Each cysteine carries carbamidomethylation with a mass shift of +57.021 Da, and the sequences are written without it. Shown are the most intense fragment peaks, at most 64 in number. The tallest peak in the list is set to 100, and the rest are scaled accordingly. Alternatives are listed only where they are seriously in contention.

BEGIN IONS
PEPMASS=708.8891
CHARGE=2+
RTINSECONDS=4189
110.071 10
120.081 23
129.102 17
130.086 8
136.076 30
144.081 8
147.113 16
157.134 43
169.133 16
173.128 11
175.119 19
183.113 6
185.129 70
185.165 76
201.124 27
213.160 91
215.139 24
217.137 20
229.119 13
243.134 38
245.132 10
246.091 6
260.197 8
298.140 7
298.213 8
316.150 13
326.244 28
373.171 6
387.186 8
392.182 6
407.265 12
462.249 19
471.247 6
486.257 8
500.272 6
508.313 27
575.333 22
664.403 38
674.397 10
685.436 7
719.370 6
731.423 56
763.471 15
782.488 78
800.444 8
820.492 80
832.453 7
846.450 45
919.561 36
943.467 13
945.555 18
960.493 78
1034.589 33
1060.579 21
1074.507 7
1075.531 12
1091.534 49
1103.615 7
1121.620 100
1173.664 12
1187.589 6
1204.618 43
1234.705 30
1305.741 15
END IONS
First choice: IVLMNN[Deamidated]GVLGMVR 0.99
Mass error: +0.5 ppm; Explained intensity: 35%; Backbone bonds with an ion: 9 of 12; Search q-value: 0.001; Observed mass: 1415.764 Da; Order not fixed by the main ion series: I1-V2, G10-V12
Peak assignments: y1 = 175.12 | a2 = 185.17 | b2 = 213.16 | b3 = 326.24 | y4 = 462.25 | y5 = 575.33 | y6 = 674.40 | y7 = 731.42 | y8 = 846.45 | y9-17 = 943.47 | y9 = 960.49 | y10-17 = 1074.51 | y10 = 1091.53 | y11-17 = 1187.59 | y11 = 1204.62

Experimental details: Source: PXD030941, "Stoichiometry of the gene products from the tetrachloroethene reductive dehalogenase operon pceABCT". The sample derives from Dehalobacter restrictus. Cell-free extracts and soluble and membrane fractions from cultures grown on H2 with tetrachloroethene were analysed by discovery shotgun proteomics. These runs guided peptide selection for a targeted, heavy-peptide quantification. The sample was digested using trypsin. Instrument: Orbitrap Exploris 480; fragmentation: HCD.